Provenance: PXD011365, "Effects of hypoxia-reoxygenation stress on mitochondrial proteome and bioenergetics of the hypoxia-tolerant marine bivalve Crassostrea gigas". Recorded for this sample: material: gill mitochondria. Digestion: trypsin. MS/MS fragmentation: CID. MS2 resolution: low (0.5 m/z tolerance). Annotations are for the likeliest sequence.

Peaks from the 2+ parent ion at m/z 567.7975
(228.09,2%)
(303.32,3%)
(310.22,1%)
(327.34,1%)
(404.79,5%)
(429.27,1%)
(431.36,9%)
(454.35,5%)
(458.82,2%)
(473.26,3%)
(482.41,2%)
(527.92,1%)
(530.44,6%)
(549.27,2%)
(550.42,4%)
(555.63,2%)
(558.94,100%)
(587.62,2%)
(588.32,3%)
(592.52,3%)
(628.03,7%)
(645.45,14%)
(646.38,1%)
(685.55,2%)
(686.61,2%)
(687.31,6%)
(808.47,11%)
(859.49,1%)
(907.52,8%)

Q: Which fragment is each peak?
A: 303.32 [y2 +QR] | 431.36 [y3 +Q] | 530.44 [y4 +V] | 645.45 [y5 +D] | 808.47 [y6 +Y] | 404.79 [y6 2+] | 907.52 [y7 +V] | 454.35 [y7 2+] | 327.34 [b3 +QVV] | 473.26 [b4-NH3] | 588.32 [b5-NH3] | 687.31 [b6-NH3] | 558.94 [parent-H2O 2+] | 646.38 [y5 M+1]

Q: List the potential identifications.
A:
1. QVVYDVQQR (firm, 99%)

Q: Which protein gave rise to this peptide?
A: Protein ERGIC-53 (CGI_10020769, K1Q3U3), residues 402 to 410 (shared; other genes: 1).

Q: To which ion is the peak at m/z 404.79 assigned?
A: At m/z 404.79: y6 2+, corresponding to the last 6 residues (YDVQQR), charge 2+.

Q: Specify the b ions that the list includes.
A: b3.

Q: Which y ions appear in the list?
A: y2, y3, y4, y5, y6 and y7.